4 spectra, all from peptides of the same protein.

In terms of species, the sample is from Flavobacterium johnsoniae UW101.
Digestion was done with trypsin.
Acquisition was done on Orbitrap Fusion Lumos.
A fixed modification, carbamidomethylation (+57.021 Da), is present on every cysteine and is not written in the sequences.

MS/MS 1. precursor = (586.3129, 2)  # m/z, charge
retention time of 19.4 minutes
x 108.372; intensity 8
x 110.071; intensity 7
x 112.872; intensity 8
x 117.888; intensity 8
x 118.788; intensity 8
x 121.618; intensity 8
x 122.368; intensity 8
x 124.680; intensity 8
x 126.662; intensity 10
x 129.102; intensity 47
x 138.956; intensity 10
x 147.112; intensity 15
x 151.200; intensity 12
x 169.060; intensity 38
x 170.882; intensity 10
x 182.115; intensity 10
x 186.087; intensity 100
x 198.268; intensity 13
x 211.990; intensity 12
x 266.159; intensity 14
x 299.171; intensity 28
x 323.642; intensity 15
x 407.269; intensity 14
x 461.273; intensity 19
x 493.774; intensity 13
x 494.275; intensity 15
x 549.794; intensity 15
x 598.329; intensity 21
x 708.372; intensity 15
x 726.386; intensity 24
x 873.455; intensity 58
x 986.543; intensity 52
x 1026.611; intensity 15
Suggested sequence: GQLFQHKGEK (0.99)
Ion assignments: 147.112 -> y1 +K, 461.273 -> y4 +KGE, 598.329 -> y5 +H, 726.386 -> y6 +Q, 873.455 -> y7 +F, 986.543 -> y8 +L, 493.774 -> y8^2+, 186.087 -> b2 +GQ, 299.171 -> b3 +L, 129.102 -> y1-H2O, 708.372 -> y6-H2O, 169.060 -> b2-NH3, 266.159 -> internal HK, 110.071 -> immonium H, 494.275 -> y8^2+ iso1

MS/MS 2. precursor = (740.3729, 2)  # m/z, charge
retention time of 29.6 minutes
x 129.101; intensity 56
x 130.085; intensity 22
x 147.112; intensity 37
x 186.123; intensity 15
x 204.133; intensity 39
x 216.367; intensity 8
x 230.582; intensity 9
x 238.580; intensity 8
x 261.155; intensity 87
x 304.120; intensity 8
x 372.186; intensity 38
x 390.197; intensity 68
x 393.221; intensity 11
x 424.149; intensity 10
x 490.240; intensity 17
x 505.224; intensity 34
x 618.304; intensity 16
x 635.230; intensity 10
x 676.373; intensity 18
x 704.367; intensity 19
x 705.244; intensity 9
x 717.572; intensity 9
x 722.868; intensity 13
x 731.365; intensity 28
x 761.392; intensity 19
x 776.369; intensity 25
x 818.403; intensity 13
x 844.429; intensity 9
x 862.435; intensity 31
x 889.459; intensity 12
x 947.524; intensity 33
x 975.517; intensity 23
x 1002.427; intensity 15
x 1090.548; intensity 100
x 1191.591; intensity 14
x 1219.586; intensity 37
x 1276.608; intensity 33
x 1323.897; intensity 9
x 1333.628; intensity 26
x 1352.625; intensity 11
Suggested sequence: AFRDTIGTIDEGGK (0.99)
Ion assignments: 147.112 -> y1 +K, 204.133 -> y2 +G, 261.155 -> y3 +G, 390.197 -> y4 +E, 505.224 -> y5 +D, 618.304 -> y6 +I, 776.369 -> y8 +GT, 889.459 -> y9 +I, 490.240 -> b4, 704.367 -> b6 +TI, 761.392 -> b7 +G, 862.435 -> b8 +T, 975.517 -> b9 +I, 1090.548 -> b10 +D, 1219.586 -> b11 +E, 1276.608 -> b12 +G, 1333.628 -> b13 +G, 129.101 -> y1-H2O, 130.085 -> y1-NH3, 186.123 -> y2-H2O, 372.186 -> y4-H2O, 844.429 -> b8-H2O, 676.373 -> a6, 947.524 -> a9, 1191.591 -> a11, 731.365 -> prec-H2O^2+

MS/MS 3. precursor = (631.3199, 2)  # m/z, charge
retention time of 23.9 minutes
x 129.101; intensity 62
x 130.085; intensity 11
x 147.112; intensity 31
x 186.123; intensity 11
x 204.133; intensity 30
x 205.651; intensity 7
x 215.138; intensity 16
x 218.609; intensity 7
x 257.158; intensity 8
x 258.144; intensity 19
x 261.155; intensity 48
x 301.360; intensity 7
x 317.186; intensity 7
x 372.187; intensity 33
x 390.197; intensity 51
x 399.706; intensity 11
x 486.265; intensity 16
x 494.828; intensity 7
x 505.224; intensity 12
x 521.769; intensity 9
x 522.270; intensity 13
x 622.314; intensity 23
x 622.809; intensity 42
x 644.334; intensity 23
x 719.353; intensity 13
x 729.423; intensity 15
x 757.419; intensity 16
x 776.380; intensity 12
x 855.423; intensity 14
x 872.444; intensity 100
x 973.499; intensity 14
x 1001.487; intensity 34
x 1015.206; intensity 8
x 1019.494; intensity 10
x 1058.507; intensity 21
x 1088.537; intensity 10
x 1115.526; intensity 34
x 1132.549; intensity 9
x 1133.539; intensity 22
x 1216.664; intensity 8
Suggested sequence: RDTIGTIDEGGK (0.99)
Ion assignments: 147.112 -> y1 +K, 204.133 -> y2 +G, 261.155 -> y3 +G, 390.197 -> y4 +E, 505.224 -> y5 +D, 719.353 -> y7 +TI, 776.380 -> y8 +G, 486.265 -> b4, 644.334 -> b6 +GT, 757.419 -> b7 +I, 872.444 -> b8 +D, 1001.487 -> b9 +E, 1058.507 -> b10 +G, 1115.526 -> b11 +G, 129.101 -> y1-H2O, 130.085 -> y1-NH3, 186.123 -> y2-H2O, 372.187 -> y4-H2O, 855.423 -> b8-NH3, 729.423 -> a7, 622.314 -> prec-H2O^2+, 622.809 -> prec-NH3^2+, 215.138 -> internal TI

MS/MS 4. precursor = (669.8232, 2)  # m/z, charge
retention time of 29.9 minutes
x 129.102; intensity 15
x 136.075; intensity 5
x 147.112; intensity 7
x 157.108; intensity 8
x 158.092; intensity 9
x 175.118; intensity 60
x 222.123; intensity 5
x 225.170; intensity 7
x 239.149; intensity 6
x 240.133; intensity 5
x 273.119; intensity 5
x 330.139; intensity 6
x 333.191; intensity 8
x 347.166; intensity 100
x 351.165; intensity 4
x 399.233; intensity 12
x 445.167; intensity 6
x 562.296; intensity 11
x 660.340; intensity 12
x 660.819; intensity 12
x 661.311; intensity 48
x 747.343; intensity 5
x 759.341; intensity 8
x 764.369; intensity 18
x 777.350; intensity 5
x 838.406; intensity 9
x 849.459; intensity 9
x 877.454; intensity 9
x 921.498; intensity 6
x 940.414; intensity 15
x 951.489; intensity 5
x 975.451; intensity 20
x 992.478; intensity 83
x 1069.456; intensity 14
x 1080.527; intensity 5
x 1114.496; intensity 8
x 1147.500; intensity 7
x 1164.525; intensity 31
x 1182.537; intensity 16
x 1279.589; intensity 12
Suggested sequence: RIEYW(+15.99)IDGDR (0.90)
Ion assignments: 175.118 -> y1 +R, 347.166 -> y3 +GD, 777.350 -> y6 +W(+15.99)ID, 940.414 -> y7 +Y, 1069.456 -> y8 +E, 1182.537 -> y9 +I, 399.233 -> b3 +RIE, 562.296 -> b4 +Y, 764.369 -> b5 +W(+15.99), 877.454 -> b6 +I, 992.478 -> b7 +D, 1164.525 -> b9 +GD, 157.108 -> y1-H2O, 158.092 -> y1-NH3, 273.119 -> y2-NH3, 330.139 -> y3-NH3, 445.167 -> y4-NH3, 759.341 -> y6-H2O, 747.343 -> b5-NH3, 975.451 -> b7-NH3, 1147.500 -> b9-NH3, 849.459 -> a6, 660.819 -> prec-H2O^2+, 661.311 -> prec-NH3^2+, 136.075 -> immonium Y

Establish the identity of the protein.
4Fe-4S ferredoxin, iron-sulfur binding domain protein (Fjoh_2539, A5FGW2).

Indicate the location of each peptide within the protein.
AFRDTIGTIDEGGK (8-21), RDTIGTIDEGGK (10-21), RIEYWIDGDR (126-135), GQLFQHKGEK (371-380).

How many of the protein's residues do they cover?
The protein has 472 residues and they cover 34 of them (7%).